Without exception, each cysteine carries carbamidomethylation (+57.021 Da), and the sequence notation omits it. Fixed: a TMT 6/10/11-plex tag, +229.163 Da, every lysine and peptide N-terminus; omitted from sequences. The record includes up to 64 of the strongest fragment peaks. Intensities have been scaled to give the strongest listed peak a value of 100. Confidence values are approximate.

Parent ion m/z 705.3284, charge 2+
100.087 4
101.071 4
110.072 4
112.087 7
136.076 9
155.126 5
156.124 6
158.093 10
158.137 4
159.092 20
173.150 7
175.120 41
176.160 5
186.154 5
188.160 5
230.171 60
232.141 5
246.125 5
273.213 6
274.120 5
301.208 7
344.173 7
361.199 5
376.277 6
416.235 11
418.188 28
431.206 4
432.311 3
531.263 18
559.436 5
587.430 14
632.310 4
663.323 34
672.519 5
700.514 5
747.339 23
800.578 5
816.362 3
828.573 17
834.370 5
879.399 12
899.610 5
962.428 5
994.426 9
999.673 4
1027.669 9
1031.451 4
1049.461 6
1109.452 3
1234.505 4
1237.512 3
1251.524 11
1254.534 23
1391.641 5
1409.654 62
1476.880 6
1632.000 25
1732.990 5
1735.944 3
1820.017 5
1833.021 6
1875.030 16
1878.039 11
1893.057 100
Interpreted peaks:
- Imm-Q, 101.07
- Imm-R-NH3, 112.09
- y1-NH3, 158.09
- Imm-W, 159.09
- y1, 175.12
- intact tag, 230.17
- a1, 273.21
- b1, 301.21
- y2-NH3, 344.17
- y2, 361.20
- b2, 416.24
- y3-NH3, 431.21
- b3, 531.26
- b4, 632.31
- y5, 663.32
- b5, 747.34
- b6-H2O, 816.36
- b6, 834.37
- y7, 879.40
- b7, 962.43
- y8, 994.43
- b8-H2O, 1031.45
- b8, 1049.46
- y9, 1109.45
- prec, 1409.65
Candidate peptides:
- ADDTDSQSWR | 0.99
PTMs: only the fixed ones; Error: +0.1 ppm; Bonds covered: 9 of 9; Protein: Isoform 8 of Filamin-B (FLNB, O75369-8); Location: 1464-1473; Observed mass: 1408.642 Da

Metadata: Sample origin: Homo sapiens. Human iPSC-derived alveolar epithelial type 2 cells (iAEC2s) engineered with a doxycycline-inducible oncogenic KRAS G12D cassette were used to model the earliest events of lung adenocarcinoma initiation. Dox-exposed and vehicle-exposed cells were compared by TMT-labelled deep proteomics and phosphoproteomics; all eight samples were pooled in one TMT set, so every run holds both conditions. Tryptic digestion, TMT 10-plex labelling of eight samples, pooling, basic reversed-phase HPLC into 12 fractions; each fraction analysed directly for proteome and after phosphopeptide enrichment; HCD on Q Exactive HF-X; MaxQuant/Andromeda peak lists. Conditions of this sample: strain: iPSC line with NKX2-1 GFP and SFTPC tdTomato reporters; material: iPSC-derived alveolar epithelial type 2 cells; genotype: doxycycline-inducible KRAS G12D in AAVS1; extract: whole proteome; tmt mix: doxycycline vs vehicle. The protease here was trypsin. The measurements were made on Q Exactive HF-X. Fragment peaks have been charge-reduced to 1+ wherever their charge could be determined.